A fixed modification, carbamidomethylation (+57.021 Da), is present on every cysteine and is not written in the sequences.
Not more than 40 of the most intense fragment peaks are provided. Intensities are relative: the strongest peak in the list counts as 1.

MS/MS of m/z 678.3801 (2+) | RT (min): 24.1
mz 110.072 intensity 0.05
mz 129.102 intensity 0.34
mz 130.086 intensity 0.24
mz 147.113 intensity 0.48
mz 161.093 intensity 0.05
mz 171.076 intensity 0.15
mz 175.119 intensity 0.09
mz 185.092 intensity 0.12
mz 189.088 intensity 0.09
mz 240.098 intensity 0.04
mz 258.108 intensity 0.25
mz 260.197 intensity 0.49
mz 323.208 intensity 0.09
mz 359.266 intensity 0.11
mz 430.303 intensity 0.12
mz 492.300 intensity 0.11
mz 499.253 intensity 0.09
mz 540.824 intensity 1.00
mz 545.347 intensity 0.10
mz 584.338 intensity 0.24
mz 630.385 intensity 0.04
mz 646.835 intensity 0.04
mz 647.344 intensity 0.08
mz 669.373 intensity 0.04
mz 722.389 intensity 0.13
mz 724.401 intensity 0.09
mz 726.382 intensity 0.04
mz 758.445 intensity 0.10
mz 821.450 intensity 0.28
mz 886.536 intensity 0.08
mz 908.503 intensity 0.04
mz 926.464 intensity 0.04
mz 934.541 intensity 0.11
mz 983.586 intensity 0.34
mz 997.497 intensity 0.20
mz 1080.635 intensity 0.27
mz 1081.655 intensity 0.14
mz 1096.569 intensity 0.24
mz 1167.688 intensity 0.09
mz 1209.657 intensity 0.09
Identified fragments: y1 147.113; y2 260.197; y3 359.266; y4 430.303; y6 630.385; y7 758.445; y8 886.536; y9 983.586; y9^2+ 492.300; y10 1080.635; y10^2+ 540.824; y11 1167.688; y11^2+ 584.338; b2 189.088; b7 726.382; b9 926.464; b10 997.497; b10^2+ 499.253; b11 1096.569; b12 1209.657; y1-H2O 129.102; y1-NH3 130.086; b2-H2O 171.076; b3-H2O 258.108; a2 161.093; prec-H2O^2+ 669.373; SP internal 185.092; PPK internal 323.208
Best match: STSPPKQAEAVLK - 99%
Mass error: +0.0 ppm
Explained intensity: 82%
Backbone bonds with an ion: 10 of 12
From protein: Apolipoprotein B-100 (APOB, P04114)
Taxon: Homo sapiens

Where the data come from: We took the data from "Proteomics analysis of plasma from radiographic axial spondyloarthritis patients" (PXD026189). Source species: Homo sapiens. Sample details: material: depleted plasma; time: baseline; treatment: none (pre-treatment); clinical group: axial spondyloarthritis, responder. Protease used: trypsin. The data come from Q Exactive HF.